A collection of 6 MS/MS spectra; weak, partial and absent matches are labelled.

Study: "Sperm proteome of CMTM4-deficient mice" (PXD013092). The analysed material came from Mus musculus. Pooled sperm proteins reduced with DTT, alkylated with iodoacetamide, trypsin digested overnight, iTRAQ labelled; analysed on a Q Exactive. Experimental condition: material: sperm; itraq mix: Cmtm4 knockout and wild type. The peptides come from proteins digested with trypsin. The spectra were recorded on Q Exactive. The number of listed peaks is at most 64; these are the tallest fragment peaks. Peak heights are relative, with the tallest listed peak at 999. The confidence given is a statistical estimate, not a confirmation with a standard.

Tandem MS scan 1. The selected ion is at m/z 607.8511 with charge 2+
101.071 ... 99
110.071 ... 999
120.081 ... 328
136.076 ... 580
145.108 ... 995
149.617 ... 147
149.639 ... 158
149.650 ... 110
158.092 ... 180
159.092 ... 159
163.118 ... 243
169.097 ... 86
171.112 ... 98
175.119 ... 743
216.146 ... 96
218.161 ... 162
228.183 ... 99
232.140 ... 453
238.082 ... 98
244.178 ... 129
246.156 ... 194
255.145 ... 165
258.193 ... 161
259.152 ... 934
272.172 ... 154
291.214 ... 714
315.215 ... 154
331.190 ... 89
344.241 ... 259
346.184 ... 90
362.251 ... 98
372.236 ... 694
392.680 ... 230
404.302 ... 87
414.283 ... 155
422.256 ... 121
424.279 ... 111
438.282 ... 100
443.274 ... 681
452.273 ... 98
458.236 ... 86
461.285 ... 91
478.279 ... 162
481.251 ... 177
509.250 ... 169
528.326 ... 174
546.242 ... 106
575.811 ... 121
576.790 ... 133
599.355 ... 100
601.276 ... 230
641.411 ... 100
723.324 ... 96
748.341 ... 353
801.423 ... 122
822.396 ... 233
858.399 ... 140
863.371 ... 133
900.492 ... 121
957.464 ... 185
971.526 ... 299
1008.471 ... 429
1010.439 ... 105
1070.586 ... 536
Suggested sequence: (+144.10)-VAVNILNN(+0.98)GR, probability 60%; else (+144.10)-VAVNILN(+0.98)NGR, probability 35%
Too few site-determining ions to place the modification firmly.
Observed mass: 1213.688 Da
Fragment ions (first sequence): whole tag at 145.108 | y1-NH3 at 158.092 | y1 at 175.119 | y2 at 232.140 | b1 at 244.178 | b2 at 315.215 | b3 at 414.283 | b4 at 528.326 | b5 at 641.411 | y7 at 801.423 | y8 at 900.492 | y9 at 971.526

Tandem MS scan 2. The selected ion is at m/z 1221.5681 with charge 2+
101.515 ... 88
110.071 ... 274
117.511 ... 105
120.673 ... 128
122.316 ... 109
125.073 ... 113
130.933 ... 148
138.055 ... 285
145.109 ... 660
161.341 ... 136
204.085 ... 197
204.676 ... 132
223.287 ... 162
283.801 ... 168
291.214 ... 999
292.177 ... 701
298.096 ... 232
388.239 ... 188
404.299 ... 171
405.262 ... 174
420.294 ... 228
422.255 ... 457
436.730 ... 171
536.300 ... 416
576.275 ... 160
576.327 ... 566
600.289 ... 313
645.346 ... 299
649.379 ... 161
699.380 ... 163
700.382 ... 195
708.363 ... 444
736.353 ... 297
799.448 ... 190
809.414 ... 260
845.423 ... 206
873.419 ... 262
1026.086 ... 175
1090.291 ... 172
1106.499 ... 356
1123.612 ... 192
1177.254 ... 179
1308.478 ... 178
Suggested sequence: (+144.10)-FIGNC(+57.02)HPDHLHC(+57.02)C(+57.02)INMK(+144.10) as its M+1 isotope, probability 99%
Observed mass: 2441.122 Da (M+1 peak)
Order taken from the database: G3-N4, P7-L10, H11-C12
Fragment ions: imm. H at 110.071 | whole tag at 145.109 | y1 at 291.214 | b1 at 292.177 | int. C(+57.02)H at 298.096 | b2 at 405.262 | y2 at 422.255 | y3 at 536.300 | b4 at 576.327 | int. PDHLH at 600.289 | y4 at 649.379 | a5 at 708.363 | b5 at 736.353 | y5 at 809.414 | a6 at 845.423 | b6 at 873.419 | y7 at 1106.499

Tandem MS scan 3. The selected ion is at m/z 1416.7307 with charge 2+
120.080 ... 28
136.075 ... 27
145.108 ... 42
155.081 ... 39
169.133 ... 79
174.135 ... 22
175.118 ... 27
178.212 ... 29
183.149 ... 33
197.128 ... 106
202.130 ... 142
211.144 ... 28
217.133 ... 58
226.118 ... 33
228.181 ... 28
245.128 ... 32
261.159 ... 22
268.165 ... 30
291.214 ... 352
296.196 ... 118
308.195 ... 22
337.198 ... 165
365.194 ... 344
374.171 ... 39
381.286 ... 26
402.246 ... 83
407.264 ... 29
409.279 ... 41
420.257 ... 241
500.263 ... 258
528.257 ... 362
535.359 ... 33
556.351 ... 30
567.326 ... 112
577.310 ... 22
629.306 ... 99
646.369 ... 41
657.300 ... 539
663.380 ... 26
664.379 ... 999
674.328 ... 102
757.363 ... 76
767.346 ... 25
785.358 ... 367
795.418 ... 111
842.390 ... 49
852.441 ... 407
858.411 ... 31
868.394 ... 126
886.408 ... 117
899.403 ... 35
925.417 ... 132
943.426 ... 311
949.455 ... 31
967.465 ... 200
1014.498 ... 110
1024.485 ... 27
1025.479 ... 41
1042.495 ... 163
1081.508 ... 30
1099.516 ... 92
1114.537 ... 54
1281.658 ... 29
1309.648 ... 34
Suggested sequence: (+144.10)-GYYEQTGVGPLPVVLFN(+0.98)GMPFEK(+144.10) as its M+1 isotope, probability 90%
Observed mass: 2831.447 Da (M+1 peak)
Order taken from the database: P10-L11, P12-L15
Fragment ions: imm. F at 120.080 | imm. Y at 136.075 | whole tag at 145.108 | int. GP at 155.081 | int. PV-CO at 169.133 | a1 at 174.135 | int. PL-CO at 183.149 | int. PV at 197.128 | b1 at 202.130 | int. PL at 211.144 | int. PF-CO at 217.133 | int. PF at 245.128 | int. LF at 261.159 | int. GPL at 268.165 | y1 at 291.214 | int. PVV at 296.196 | int. PLP at 308.195 | a2 at 337.198 | b2 at 365.194 | int. PFE at 374.171 | y2-H2O at 402.246 | int. PLPV at 407.264 | int. LPVV at 409.279 | y2 at 420.257 | a3 at 500.263 | b3 at 528.257 | int. PVVLF at 556.351 | y3 at 567.326 | a4 at 629.306 | y4-H2O at 646.369 | b4 at 657.300 | y4 at 664.379 | a5 at 757.363 | b5-H2O at 767.346 | b5 at 785.358 | y5 at 795.418 | y6 at 852.441 | a6 at 858.411 | b6-H2O at 868.394 | b6 at 886.408 | b7-H2O at 925.417 | b7 at 943.426 | y7-H2O at 949.455 | y7 at 967.465 | a8 at 1014.498 | b8-H2O at 1024.485 | b8 at 1042.495 | b9-H2O at 1081.508 | b9 at 1099.516 | y8 at 1114.537 | a11 at 1281.658 | b11 at 1309.648

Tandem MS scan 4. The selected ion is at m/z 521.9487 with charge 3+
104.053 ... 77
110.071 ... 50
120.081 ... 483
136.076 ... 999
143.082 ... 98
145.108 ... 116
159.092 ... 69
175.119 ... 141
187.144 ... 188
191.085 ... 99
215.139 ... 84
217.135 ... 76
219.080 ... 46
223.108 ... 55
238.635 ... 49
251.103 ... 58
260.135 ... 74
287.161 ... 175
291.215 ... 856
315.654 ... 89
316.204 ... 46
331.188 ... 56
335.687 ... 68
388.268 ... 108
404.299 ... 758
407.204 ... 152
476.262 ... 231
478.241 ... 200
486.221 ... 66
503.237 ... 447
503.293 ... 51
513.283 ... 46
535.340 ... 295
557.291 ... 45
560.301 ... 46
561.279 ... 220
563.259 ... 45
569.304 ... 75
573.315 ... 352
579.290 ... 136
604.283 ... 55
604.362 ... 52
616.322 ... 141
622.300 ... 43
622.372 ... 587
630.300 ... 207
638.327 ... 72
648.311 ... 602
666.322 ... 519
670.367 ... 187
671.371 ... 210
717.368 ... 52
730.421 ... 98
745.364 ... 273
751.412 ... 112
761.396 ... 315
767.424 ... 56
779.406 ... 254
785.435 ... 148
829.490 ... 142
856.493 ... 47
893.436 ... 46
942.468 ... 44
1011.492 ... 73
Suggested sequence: (+144.10)-N(+0.98)FATSLYSMIK(+144.10), probability 99%
Observed mass: 1562.824 Da
Order taken from the database: none
Fragment ions: imm. M at 104.053 | imm. F at 120.081 | imm. Y at 136.076 | whole tag at 145.108 | int. SM-CO at 191.085 | int. SM at 219.080 | int. YS-CO at 223.108 | int. YS at 251.103 | b1 at 260.135 | y1 at 291.215 | y2 at 404.299 | b2 at 407.204 | b3 at 478.241 | y3 at 535.340 | b4-H2O at 561.279 | b4 at 579.290 | y4-H2O at 604.362 | y4 at 622.372 | a5 at 638.327 | b5-H2O at 648.311 | b5 at 666.322 | a6 at 751.412 | b6-H2O at 761.396 | y5-H2O at 767.424 | b6 at 779.406 | y5 at 785.435 | b7 at 942.468 | b8-H2O at 1011.492

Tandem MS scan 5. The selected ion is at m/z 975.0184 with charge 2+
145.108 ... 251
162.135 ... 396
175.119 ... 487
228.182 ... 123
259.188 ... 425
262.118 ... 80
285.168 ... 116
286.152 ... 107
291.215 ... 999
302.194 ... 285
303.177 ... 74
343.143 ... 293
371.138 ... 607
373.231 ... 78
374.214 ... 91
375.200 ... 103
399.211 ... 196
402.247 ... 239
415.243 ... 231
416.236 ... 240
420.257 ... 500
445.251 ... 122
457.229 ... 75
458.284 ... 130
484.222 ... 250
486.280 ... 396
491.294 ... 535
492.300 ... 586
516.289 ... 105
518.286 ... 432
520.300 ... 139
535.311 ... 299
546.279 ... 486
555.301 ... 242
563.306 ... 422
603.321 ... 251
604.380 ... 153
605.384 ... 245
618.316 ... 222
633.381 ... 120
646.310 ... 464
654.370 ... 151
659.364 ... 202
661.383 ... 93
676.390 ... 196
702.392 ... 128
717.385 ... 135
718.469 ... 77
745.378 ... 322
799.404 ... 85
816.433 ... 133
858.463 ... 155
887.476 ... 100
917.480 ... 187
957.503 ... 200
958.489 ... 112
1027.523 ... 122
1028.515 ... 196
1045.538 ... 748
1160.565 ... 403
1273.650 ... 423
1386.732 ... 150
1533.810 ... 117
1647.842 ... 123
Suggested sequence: (+144.10)-R(+0.98)NFILDQTNVSAAAQR, probability 90%
Observed mass: 1948.022 Da
Order taken from the database: none
Fragment ions: whole tag at 145.108 | y1 at 175.119 | int. NF at 262.118 | y2-H2O at 285.168 | y2-NH3 at 286.152 | b1 at 302.194 | y2 at 303.177 | y3 at 374.214 | int. NFI at 375.200 | b2-NH3 at 399.211 | b2 at 416.236 | y4 at 445.251 | y5 at 516.289 | a3 at 535.311 | b3-NH3 at 546.279 | b3 at 563.306 | y6 at 603.321 | b4-NH3 at 659.364 | b4 at 676.390 | y7 at 702.392 | b11 2+ at 717.385 | y8-NH3 at 799.404 | y8 at 816.433 | b6-NH3 at 887.476 | y9 at 917.480 | y10-H2O at 1027.523 | y10-NH3 at 1028.515 | y10 at 1045.538 | y11 at 1160.565 | y12 at 1273.650 | y13 at 1386.732 | y14 at 1533.810 | y15 at 1647.842

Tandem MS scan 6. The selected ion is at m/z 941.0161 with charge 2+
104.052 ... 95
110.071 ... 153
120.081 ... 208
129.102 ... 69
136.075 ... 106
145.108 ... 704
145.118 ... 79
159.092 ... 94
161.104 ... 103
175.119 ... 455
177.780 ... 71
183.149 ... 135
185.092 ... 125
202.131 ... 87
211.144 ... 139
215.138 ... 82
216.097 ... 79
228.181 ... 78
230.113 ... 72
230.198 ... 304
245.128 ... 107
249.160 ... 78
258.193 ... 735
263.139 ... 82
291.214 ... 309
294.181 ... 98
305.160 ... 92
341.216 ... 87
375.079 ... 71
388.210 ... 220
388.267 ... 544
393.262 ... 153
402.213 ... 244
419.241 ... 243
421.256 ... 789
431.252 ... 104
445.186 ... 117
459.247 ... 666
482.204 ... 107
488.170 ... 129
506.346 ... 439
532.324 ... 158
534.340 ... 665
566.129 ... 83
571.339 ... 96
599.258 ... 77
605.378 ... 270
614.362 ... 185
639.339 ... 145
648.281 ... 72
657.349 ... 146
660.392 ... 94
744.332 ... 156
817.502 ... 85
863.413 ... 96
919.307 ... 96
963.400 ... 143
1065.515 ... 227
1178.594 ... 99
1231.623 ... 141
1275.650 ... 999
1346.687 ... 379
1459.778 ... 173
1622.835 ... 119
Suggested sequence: (+144.10)-LYLAPLTTC(+57.02)GNLPFR as its M+1 isotope, probability 99%
Observed mass: 1880.018 Da (M+1 peak)
Order taken from the database: C9-N11, P13-F14
Fragment ions: imm. F at 120.081 | imm. Y at 136.075 | whole tag at 145.108 | y1 at 175.119 | int. PL-CO at 183.149 | int. PL at 211.144 | int. LT at 215.138 | a1 at 230.198 | int. PF at 245.128 | b1 at 258.193 | y2-NH3 at 305.160 | a2 at 393.262 | y3-NH3 at 402.213 | y3 at 419.241 | b2 at 421.256 | int. C(+57.02)GNL at 445.186 | a3 at 506.346 | y4 at 532.324 | b3 at 534.340 | b4 at 605.378 | y7 at 863.413 | y9 at 1065.515 | y10 at 1178.594 | y11 at 1275.650 | y12 at 1346.687 | y13 at 1459.778 | y14 at 1622.835